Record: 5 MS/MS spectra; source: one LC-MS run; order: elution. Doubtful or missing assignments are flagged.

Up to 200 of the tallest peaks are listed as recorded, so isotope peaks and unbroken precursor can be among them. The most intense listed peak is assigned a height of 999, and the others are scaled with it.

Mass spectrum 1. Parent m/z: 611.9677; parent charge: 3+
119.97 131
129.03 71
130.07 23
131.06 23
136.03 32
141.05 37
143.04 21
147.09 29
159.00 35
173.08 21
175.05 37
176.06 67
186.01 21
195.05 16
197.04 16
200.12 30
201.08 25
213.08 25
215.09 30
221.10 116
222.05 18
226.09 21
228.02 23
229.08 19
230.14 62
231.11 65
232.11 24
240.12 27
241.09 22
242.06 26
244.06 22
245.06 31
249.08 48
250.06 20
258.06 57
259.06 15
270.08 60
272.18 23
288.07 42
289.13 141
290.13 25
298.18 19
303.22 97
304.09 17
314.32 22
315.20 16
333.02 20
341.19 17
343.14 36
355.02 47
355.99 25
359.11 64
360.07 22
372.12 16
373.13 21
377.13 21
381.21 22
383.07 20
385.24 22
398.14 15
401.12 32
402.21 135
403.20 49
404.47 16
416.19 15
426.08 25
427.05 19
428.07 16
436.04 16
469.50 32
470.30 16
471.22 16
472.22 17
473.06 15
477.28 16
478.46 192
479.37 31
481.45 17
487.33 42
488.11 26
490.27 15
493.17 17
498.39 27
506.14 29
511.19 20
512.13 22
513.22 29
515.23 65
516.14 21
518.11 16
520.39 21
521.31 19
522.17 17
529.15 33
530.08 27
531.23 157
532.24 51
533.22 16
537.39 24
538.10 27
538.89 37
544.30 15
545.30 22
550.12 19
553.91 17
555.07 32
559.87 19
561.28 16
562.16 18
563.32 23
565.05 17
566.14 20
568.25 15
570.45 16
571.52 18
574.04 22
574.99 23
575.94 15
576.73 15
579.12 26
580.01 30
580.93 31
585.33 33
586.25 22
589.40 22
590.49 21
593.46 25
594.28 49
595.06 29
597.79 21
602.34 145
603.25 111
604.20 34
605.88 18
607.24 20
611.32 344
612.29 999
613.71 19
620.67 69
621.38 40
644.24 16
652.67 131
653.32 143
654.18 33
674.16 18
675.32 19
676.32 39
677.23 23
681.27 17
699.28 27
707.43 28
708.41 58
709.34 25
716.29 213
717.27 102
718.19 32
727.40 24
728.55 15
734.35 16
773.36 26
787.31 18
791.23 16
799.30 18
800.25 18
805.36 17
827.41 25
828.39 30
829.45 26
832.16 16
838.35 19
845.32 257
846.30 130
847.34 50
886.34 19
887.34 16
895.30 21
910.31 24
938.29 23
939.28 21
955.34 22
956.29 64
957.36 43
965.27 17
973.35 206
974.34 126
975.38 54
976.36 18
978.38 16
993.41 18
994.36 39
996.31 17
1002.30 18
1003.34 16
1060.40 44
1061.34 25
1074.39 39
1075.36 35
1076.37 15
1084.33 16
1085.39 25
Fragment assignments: 131.06 a(2), 159.00 b(2), 175.05 y(1), 288.07 b(3), 303.22 y(2), 401.12 b(4), 478.46 y(13)^3 or y(9)-18^2, 487.33 y(9)^2, 515.23 y(4), 516.14 y(4) M+1, 529.15 b(5), 531.23 y(10)^2, 652.67 y(12)^2, 799.30 y(7), 886.34 y(8), 973.35 y(9), 974.34 y(9) M+1, 1060.40 y(10), 1061.34 y(10) M+1
Ranking:
  GTELQPM[Oxidation]SSSGNIPDKR via the M+1 peak, probability 0.99
Modified residues: oxidation on M7; Calculated mass: 1831.8734 Da

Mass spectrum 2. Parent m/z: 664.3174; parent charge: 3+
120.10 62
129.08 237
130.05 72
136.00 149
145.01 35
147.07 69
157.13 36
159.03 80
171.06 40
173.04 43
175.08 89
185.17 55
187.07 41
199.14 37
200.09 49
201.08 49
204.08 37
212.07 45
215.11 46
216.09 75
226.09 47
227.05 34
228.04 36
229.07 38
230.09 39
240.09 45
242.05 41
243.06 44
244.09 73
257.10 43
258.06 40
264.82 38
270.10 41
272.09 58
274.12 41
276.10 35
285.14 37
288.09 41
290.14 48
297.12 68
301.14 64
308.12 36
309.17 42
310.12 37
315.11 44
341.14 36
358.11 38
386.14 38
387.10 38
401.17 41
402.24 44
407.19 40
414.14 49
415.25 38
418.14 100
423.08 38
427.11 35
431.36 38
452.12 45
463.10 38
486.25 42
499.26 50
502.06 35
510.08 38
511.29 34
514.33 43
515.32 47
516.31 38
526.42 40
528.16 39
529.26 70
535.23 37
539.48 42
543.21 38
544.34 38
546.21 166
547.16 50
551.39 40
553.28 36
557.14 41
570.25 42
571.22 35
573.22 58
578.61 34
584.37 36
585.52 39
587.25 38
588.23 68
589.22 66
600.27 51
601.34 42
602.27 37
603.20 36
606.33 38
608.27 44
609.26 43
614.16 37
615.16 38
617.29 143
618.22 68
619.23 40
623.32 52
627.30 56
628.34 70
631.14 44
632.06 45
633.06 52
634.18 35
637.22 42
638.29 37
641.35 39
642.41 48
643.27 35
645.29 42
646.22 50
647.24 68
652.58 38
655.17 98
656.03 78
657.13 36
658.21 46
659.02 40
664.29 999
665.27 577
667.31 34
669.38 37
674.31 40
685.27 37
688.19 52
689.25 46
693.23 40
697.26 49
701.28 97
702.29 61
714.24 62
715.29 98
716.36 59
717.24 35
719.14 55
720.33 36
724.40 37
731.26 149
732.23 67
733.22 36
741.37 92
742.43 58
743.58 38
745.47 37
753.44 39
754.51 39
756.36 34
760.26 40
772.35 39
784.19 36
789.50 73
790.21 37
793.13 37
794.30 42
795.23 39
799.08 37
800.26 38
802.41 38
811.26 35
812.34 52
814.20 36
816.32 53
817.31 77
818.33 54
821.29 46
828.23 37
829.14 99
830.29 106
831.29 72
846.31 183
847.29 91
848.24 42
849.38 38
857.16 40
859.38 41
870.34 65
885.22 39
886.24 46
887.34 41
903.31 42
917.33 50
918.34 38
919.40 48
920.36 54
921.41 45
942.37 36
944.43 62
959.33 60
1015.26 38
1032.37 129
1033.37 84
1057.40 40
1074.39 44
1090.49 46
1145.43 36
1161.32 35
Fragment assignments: 175.08 y(1), 216.09 b(2), 290.14 y(2), 297.12 b(3)-18, 315.11 b(3), 402.24 b(4), 418.14 y(3), 546.21 y(4), 547.16 y(4) M+1, 570.25 b(5)-18, 588.23 b(5), 617.29 y(5), 618.22 y(5) M+1, 701.28 b(6), 731.26 y(6), 732.23 y(6) M+1, 812.34 b(7)-18, 830.29 b(7), 831.29 b(7) M+1, 846.31 y(7), 847.29 y(7) M+1, 917.33 b(8), 959.33 y(8), 1032.37 b(9), 1033.37 b(9) M+1, 1074.39 y(9), 1145.43 b(10)
Ranking:
  SKVSE[Carbamidomethyl]LESDLDNAQQDR, probability 0.90
Modified residues: carbamidomethylation on E5; Calculated mass: 1989.9239 Da; Precursor mass error: +3.2 ppm; Protein: Uncharacterized protein (A0A913WWE5); Organism: Exaiptasia diaphana

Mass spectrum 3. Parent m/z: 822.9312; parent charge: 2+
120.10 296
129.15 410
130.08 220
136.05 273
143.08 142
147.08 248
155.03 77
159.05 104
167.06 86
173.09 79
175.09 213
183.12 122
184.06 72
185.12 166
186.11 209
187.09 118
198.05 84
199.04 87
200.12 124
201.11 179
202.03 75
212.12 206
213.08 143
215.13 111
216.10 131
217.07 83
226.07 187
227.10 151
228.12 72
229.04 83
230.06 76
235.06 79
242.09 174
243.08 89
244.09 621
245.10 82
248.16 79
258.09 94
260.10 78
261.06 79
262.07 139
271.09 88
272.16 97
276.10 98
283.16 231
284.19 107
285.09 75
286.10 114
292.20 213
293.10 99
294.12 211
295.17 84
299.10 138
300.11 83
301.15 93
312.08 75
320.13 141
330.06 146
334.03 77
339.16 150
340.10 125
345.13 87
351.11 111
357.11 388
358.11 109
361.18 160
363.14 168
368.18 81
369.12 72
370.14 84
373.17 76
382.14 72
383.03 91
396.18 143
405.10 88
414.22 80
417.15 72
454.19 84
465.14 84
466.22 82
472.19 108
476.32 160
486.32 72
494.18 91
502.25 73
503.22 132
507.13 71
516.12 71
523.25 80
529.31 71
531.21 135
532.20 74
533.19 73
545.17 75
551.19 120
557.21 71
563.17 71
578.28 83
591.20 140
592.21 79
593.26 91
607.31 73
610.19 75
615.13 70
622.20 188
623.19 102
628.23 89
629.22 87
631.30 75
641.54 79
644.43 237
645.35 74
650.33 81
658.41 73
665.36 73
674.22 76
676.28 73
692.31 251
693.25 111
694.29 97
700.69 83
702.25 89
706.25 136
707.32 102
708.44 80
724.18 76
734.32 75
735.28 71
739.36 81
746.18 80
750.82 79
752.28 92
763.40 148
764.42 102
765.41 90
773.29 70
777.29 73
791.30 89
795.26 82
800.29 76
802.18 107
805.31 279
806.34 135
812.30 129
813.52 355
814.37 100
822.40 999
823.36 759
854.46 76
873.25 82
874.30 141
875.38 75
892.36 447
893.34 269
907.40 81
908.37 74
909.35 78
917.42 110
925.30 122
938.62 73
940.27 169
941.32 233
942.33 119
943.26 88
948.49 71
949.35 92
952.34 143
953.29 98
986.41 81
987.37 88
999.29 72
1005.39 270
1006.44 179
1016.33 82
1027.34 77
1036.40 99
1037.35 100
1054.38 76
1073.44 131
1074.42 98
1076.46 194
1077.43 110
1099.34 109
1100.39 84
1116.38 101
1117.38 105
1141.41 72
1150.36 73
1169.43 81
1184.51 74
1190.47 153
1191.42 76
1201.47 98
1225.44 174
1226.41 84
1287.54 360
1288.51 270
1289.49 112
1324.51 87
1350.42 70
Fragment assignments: 147.08 y(1), 216.10 a(2), 226.07 b(2)-18, 244.09 b(2), 262.07 y(2), 345.13 y(3)-18, 357.11 b(3), 358.11 b(3) M+1, 363.14 y(3), 454.19 b(4), 551.19 b(5)-17, 591.20 y(5), 622.20 b(6)-17, 623.19 b(6)-17 M+1, 644.43 y(12)^2, 692.31 y(6), 693.25 y(6) M+1, 734.32 b(7)-18, 752.28 b(7), 805.31 y(7), 806.34 y(7) M+1, 813.52 p-18^2, 892.36 y(8), 893.34 y(8) M+1, 952.34 b(9), 953.29 b(9) M+1, 1005.39 y(9), 1006.44 y(9) M+1, 1076.46 y(10), 1077.43 y(10) M+1, 1190.47 y(11), 1191.42 y(11) M+1, 1287.54 y(12), 1288.51 y(12) M+1
Ranking:
  QDLPNALSITDITDK via the M+1 peak, probability 0.99
Modified residues: none; Calculated mass: 1642.8414 Da; Protein: ADP-ribosylation factor (A0A913XAX8); Organism: Exaiptasia diaphana

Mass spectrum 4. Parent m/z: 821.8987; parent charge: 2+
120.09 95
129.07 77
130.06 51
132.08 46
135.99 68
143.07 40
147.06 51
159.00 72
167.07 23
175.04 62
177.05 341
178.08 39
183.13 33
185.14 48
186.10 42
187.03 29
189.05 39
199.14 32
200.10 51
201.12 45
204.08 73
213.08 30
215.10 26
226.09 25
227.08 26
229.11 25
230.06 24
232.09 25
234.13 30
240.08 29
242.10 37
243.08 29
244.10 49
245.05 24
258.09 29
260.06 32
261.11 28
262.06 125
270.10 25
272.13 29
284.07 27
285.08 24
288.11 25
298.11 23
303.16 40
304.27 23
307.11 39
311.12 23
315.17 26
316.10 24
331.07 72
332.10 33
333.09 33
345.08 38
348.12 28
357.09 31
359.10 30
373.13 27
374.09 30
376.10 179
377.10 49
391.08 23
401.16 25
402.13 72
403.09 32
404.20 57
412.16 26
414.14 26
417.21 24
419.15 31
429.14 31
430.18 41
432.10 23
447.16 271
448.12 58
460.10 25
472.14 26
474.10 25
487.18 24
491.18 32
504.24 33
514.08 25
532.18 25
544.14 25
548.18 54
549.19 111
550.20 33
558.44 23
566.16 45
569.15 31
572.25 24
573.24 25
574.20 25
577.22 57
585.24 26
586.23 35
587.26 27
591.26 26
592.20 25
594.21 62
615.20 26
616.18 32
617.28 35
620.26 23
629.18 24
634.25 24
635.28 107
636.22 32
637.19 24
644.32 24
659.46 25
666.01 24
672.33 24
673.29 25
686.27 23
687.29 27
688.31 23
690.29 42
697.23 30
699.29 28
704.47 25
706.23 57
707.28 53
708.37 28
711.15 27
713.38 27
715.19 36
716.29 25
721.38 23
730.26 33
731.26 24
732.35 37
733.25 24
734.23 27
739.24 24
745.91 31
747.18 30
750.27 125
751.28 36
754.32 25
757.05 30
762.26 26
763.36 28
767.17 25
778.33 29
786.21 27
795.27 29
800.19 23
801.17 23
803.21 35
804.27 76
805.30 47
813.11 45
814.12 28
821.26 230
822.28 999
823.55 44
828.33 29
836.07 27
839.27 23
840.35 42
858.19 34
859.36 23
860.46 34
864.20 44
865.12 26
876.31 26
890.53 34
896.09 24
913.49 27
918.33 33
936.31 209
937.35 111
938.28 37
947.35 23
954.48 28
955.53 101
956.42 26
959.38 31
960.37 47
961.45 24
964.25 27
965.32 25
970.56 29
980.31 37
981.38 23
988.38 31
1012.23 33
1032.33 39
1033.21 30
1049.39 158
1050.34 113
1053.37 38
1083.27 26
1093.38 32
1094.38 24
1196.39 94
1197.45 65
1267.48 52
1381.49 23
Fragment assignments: 120.09 imm. F, 129.07 y(1)-18, 147.06 y(1), 159.00 imm. W, 177.05 a(1), 204.08 y(2), 234.13 a(2), 244.10 b(2)-18, 262.06 b(2), 303.16 y(3), 348.12 a(3), 359.10 b(3)-17, 376.10 b(3), 377.10 b(3) M+1, 404.20 y(4), 419.15 a(4), 429.14 b(4)-18, 430.18 b(4)-17, 447.16 b(4), 448.12 b(4) M+1, 491.18 y(5), 548.18 y(6), 577.22 b(5)-17, 594.21 b(5), 617.28 y(7)-18, 635.28 y(7), 636.22 y(7) M+1, 690.29 b(6)-17, 707.28 b(6), 708.37 b(6) M+1, 732.35 y(8)-18, 750.27 y(8), 751.28 y(8) M+1, 813.11 p-18^2, 876.31 b(7)-17, 918.33 y(9)-18, 936.31 y(9), 937.35 y(9) M+1, 1049.39 y(10), 1050.34 y(10) M+1, 1267.48 y(12)
Ranking:
  [Carbamidomethyl]-FGNAFLWDSGSTVGK, probability 0.65

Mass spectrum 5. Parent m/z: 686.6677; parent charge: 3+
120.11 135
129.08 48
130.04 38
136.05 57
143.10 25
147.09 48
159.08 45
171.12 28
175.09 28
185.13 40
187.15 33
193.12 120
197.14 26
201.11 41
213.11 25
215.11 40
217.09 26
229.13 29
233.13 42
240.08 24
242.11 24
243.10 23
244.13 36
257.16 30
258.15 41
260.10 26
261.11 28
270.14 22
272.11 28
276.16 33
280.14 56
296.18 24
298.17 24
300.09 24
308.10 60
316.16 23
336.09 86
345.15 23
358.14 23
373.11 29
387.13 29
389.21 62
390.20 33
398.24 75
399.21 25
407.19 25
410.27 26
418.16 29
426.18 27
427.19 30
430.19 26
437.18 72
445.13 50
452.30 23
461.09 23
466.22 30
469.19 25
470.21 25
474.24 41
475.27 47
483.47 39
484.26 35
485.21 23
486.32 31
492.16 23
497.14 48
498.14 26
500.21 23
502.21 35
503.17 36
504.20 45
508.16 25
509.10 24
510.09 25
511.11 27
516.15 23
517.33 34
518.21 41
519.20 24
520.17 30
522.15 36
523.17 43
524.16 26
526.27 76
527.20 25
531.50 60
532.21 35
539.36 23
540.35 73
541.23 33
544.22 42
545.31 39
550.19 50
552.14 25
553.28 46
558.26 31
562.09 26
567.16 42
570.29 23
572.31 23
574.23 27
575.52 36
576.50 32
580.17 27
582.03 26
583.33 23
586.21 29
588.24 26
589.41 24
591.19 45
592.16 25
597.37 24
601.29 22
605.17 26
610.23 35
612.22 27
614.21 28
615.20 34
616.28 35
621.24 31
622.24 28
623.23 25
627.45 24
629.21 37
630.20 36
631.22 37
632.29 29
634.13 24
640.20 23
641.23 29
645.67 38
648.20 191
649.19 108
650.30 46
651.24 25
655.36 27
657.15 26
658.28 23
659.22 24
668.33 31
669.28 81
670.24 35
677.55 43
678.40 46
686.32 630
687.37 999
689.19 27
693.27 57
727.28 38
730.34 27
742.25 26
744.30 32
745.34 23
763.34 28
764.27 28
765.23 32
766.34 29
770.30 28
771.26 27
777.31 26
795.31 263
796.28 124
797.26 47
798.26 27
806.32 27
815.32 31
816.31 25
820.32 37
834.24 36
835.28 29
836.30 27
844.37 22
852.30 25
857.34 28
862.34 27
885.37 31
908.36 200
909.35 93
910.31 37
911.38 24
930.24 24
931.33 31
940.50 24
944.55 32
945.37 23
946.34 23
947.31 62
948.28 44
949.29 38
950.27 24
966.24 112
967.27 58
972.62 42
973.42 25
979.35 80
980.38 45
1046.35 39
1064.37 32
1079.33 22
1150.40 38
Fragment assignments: 120.11 imm. F, 136.05 imm. Y, 147.09 y(1), 159.08 imm. W, 193.12 a(1), 276.16 y(2), 336.09 b(2), 389.21 y(3), 504.20 y(4), 522.15 b(3), 540.35 b(8)^2, 591.19 y(5), 648.20 y(6), 765.23 b(5), 795.31 y(7), 796.28 y(7) M+1, 852.30 b(6), 908.36 y(8), 909.35 y(8) M+1, 966.24 b(7), 967.27 b(7) M+1, 979.35 y(9), 980.38 y(9) M+1, 1079.33 b(8), 1150.40 b(9)
Ranking:
  [Carbamidomethyl]-YDWKDSNLALFGSDLEK, probability 0.65
  YD[Carbamidomethyl]WKDSNLALFGSDLEK, probability 0.05
The fragments leave the site open.

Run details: Species: Exaiptasia diaphana. Recorded for this sample: material: host tissue fraction (symbionts removed). Enzymatic digestion was performed using trypsin. MS instrument: Orbitrap Fusion Lumos | fragmentation: HCD. Fragment masses are of low resolution, good to about 0.5 m/z.